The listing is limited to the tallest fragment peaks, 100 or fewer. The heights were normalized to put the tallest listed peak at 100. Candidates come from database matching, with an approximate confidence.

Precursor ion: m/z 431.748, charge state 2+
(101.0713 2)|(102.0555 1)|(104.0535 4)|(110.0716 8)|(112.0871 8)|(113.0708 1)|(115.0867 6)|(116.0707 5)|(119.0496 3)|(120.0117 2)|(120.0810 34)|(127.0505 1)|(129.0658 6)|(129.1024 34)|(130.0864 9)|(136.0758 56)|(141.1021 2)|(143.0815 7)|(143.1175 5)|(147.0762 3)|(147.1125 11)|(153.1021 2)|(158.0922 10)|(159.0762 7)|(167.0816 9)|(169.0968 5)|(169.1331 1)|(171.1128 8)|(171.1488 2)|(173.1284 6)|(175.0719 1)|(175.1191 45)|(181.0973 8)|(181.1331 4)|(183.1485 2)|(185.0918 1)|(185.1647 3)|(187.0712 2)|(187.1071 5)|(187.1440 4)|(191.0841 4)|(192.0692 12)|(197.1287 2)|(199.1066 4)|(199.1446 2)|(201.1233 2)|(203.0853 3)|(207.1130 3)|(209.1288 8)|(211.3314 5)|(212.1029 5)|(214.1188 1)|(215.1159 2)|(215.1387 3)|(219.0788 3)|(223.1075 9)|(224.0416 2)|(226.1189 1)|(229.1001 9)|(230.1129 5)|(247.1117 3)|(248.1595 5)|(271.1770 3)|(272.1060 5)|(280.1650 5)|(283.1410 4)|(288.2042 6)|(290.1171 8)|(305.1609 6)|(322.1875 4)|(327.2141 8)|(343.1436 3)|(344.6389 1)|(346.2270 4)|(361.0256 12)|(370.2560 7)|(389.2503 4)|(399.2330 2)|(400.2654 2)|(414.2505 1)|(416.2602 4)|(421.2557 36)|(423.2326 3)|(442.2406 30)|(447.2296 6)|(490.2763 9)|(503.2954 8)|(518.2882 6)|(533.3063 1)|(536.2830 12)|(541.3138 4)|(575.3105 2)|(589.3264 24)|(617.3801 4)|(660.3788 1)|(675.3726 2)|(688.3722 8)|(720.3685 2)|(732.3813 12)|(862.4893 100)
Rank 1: IGRN[+0.9840]VFR
How sure: 98%
Mods: deamidation on N4
Molecular formula: C38H63N13O10
Calculated mass: 861.4821 Da
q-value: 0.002
Protein's organism: Bacillus subtilis
Neutral mass: 861.481 Da
Order not shown by the fragments: I1-G2
Fragment matches: 175.12 y_1 +R, 322.19 y_2 +F, 421.26 y_3 +V, 536.28 y_4 +N[+0.9840], 171.11 b_2 +IG, 327.21 b_3 +R, 442.24 b_4 +N[+0.9840], 541.31 b_5 +V, 688.37 b_6 +F, 158.09 y_1-NH3, 305.16 y_2-NH3, 732.38 y_6-NH3, 153.10 b_2-H2O, 143.12 a_2, 660.38 a_6, 423.23 precursor-NH3^2+, 862.49 precursor, 112.09 immonium R-NH3, 120.08 immonium F

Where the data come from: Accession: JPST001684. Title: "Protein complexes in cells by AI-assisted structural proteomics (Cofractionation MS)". Sample from Bacillus subtilis subsp. subtilis str. 168. Sample details: strain: 168. Digested with trypsin. Instrument of acquisition: Q Exactive.